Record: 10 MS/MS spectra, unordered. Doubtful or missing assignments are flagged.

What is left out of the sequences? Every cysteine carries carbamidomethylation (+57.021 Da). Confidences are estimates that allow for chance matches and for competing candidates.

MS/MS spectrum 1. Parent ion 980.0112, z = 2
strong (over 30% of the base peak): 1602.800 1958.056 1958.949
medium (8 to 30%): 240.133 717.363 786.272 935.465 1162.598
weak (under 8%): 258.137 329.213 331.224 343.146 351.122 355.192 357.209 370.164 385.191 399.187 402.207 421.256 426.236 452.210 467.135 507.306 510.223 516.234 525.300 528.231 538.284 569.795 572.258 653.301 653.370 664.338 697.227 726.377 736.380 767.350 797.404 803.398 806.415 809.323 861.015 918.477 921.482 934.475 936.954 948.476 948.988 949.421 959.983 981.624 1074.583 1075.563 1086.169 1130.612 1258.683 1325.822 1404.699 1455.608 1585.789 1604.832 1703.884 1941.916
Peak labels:
- y3 +FVR, 421.256
- y5 +QD, 664.338
- y7 +AA, 806.415
- y8 +Q, 934.475
- y10 +N[Deamidated]L, 1162.598
- y15, 1602.800
- b4, 357.209
- b6 +PA, 525.300
- b8 +SN, 726.377
- b9 +A, 797.404
- y6-H2O, 717.363
- y15-NH3, 1585.789
- b3-H2O, 240.133
Best match: GSLVPASNAN[Deamidated]LQAAQDFVR 55%; alternatively GSLVPASNANLQ[Deamidated]AAQDFVR 15%
Positional isomers that this scan does not fully resolve.

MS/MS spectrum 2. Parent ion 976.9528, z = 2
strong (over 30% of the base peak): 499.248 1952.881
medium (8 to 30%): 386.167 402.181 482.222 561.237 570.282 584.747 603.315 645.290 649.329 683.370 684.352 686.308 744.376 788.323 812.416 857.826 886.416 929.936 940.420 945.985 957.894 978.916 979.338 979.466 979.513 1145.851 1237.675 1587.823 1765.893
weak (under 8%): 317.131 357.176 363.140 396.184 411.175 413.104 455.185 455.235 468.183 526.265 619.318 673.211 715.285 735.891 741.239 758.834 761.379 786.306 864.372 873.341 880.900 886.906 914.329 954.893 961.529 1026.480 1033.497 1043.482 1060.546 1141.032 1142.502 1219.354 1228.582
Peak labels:
- y5, 603.315
- b4, 386.167
- b5 +L, 499.248
- b6 +A, 570.282
- b7 +L, 683.370
- b8 +E, 812.416
- b5-NH3, 482.222
Best match: NEAALALEYGASCEDIAR 80%

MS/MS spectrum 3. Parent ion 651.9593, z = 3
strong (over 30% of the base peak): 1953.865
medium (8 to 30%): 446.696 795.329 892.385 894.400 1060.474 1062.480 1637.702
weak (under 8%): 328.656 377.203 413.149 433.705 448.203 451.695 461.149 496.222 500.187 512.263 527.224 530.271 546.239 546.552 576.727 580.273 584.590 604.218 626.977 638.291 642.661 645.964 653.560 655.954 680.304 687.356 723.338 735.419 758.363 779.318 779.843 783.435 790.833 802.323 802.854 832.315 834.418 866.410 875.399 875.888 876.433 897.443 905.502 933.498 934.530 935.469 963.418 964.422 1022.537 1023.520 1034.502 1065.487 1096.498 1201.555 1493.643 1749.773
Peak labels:
- y6, 680.304
- y8 +PD, 892.385
- y8++, 446.696
- y9 +A, 963.418
- y10 +P, 1060.474
- y11++ +V, 580.273
- y16+++, 546.239
- y17 +I, 1749.773
- y17++, 875.399
- b8, 795.329
- b9 +V, 894.400
- b11 +PA, 1062.480
- a9, 866.410
- a11, 1034.502
- p-H2O+++, 645.964
- p, 1953.865
Best match: GFIGPGIDVPAPDMSTGER with a calcium ion in place of two protons (+37.947 Da) (unlocalised) 40%

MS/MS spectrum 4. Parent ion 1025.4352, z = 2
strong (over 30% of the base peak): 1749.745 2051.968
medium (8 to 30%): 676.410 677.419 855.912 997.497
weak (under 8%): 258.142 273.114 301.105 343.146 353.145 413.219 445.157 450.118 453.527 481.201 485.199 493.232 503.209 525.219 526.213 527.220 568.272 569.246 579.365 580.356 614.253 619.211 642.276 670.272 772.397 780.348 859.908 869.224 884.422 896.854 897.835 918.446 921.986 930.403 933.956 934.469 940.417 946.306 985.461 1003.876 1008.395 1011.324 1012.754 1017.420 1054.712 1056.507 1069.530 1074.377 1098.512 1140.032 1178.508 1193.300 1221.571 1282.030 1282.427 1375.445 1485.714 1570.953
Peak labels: no assignments
Best match: unidentified

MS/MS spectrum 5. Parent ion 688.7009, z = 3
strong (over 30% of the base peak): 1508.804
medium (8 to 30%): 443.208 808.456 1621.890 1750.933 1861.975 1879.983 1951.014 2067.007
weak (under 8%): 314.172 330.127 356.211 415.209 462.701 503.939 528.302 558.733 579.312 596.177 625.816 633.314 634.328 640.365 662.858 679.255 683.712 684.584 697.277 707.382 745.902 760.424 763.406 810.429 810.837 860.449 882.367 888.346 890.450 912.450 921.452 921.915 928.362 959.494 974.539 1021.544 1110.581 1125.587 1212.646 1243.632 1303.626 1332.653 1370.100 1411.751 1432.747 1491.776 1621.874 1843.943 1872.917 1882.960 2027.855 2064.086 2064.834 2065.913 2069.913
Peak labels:
- y6, 633.314
- y8 +NL, 860.449
- y10 +HL, 1110.581
- y12++ +LT, 662.858
- y13 +S, 1411.751
- y14 +P, 1508.804
- y15 +L, 1621.890
- y16 +E, 1750.933
- y17 +E, 1879.983
- y18 +A, 1951.014
- b3 +LAE, 314.172
- b4 +E, 443.208
- b18++, 959.494
- y14-NH3, 1491.776
- y14-H2O++, 745.902
- y17-H2O, 1861.975
- b13-H2O++, 707.382
- p, 2064.086
- int. AEE, 330.127
Best match: LAEELPSLTHLNLSGN[Deamidated]NLK 50%; alternatively LAEELPSLTHLNLSGNN[Deamidated]LK 40%; alternatively LAEELPSLTHLN[Deamidated]LSGNNLK 5%
Positional isomers that this scan does not fully resolve.
Protein match: Acidic leucine-rich nuclear phosphoprotein 32 family member B (Anp32b, Q9EST5)
Residues: 83-101
Species: Mus musculus

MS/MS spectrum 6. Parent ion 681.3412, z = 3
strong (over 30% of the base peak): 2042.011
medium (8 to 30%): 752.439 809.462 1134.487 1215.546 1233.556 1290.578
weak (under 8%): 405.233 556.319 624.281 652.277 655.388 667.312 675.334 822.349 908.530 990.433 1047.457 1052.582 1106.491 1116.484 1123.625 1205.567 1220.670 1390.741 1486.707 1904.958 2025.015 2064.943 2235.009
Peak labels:
- y7, 809.462
- y7++, 405.233
- y8 +V, 908.530
- b10, 1134.487
- b11 +V, 1233.556
- b10-H2O, 1116.484
- b11-H2O, 1215.546
- p-H2O+++, 675.334
Best match: DTHDGAFYRAVLALHQDL 55%

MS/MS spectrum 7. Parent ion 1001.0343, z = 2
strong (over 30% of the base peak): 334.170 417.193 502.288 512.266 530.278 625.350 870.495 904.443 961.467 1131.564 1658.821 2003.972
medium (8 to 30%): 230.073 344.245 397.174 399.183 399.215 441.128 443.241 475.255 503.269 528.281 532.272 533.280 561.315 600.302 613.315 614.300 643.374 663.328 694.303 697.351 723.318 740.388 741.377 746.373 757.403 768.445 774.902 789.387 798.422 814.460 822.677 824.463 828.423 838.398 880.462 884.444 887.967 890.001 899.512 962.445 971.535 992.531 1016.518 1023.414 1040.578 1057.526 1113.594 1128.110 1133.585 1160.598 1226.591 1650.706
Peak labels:
- y4, 475.255
- y5 +G, 532.272
- y9, 904.443
- y10 +G, 961.467
- y12 +GI, 1131.564
- b4, 417.193
- b5 +I, 530.278
- b6 +I, 643.374
- b7 +N, 757.403
- b8 +I, 870.495
- b10 +GI, 1040.578
- b4-H2O, 399.183
- b5-H2O, 512.266
- b6-H2O, 625.350
- b7-NH3, 740.388
- p-NH3++, 992.531
Best match: SITDIINIGIGGSDLGPLM[Oxidation]V 55%; alternatively SITDIINIGIGGSDLGP[Oxidation]LMV 35%
Positional isomers that this scan does not fully resolve.

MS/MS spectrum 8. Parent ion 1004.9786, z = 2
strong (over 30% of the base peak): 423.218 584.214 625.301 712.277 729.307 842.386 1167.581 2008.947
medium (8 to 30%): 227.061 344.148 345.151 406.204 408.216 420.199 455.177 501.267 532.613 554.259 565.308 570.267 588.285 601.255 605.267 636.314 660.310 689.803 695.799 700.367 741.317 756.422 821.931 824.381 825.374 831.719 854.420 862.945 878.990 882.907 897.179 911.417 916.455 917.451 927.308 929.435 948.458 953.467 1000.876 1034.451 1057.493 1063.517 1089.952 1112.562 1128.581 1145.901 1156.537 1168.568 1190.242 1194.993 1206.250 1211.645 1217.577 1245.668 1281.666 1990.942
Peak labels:
- y3 +FEK, 423.218
- y4 +M, 554.259
- y5 +A, 625.301
- y10, 1167.581
- b3 +N[Deamidated]LD, 344.148
- b5 +QE, 601.255
- b6 +Q, 729.307
- b7 +L, 842.386
- b8 +S, 929.435
- b9 +Q, 1057.493
- b10 +V, 1156.537
- y3-NH3, 406.204
- y9-NH3, 1063.517
- b4-NH3, 455.177
- b5-NH3, 584.214
- b6-NH3, 712.277
- b7-H2O, 824.381
- b7-NH3, 825.374
- b8-H2O, 911.417
- p, 2008.947
Best match: N[Deamidated]LDQEQLSQVLDAMFEK 95%
PTMs: deamidation on N1
Chemical formula: C86H137N21O32S
Protein match: cAMP-dependent protein kinase type II-alpha regulatory subunit (Prkar2a, P12367)
Residues: 139-155
Species: Mus musculus
Residues the ladder does not order: N1-D3, Q4-E5, L11-D12, F15-K17

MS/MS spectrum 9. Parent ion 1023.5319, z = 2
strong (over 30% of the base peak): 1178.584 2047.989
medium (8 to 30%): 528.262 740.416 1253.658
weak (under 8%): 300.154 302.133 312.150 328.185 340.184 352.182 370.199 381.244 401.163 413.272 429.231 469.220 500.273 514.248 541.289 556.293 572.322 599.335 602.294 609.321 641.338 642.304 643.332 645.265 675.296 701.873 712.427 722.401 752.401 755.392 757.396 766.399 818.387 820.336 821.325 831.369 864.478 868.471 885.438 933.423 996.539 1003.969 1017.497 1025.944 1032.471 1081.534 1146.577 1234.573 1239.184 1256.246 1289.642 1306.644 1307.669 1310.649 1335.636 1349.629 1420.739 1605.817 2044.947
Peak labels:
- y7, 864.478
- y9 +GC, 1081.534
- y10 +P, 1178.584
- y11 +Q, 1306.644
- y14 +DAI, 1605.817
- b3 +VDL, 328.185
- b5 +ID, 556.293
- b7 +AI, 740.416
- b8 +Q, 868.471
- b6-H2O, 609.321
- b7-H2O, 722.401
- int. IDA, 300.154
Best match: VDLIDAIQPGCINYDLVK 90%
PTMs: only the fixed ones
Chemical formula: C91H148N22O29S
Protein match: Plastin-3 (Pls3, Q99K51)
Residues: 556-573
Species: Mus musculus
Specificity: one end was not made by the enzyme
Residues the ladder does not order: V1-L3, A6-I7, G10-C11, I12-K18

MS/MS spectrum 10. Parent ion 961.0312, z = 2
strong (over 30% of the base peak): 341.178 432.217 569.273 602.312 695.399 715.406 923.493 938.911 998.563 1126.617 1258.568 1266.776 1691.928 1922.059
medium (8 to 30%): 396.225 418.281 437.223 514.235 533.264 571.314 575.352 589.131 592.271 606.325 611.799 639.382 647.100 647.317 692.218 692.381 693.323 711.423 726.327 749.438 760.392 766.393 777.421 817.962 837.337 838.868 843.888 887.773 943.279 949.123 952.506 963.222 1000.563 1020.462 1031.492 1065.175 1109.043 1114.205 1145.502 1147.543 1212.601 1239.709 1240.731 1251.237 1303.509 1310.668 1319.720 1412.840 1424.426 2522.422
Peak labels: no assignments
Best match: unassigned

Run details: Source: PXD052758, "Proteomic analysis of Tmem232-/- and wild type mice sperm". The sample is from Mus musculus. Digested with trypsin. Recorded on timsTOF Pro. The peak lists were processed by MaxQuant, which moves fragments of known charge to their 1+ m/z.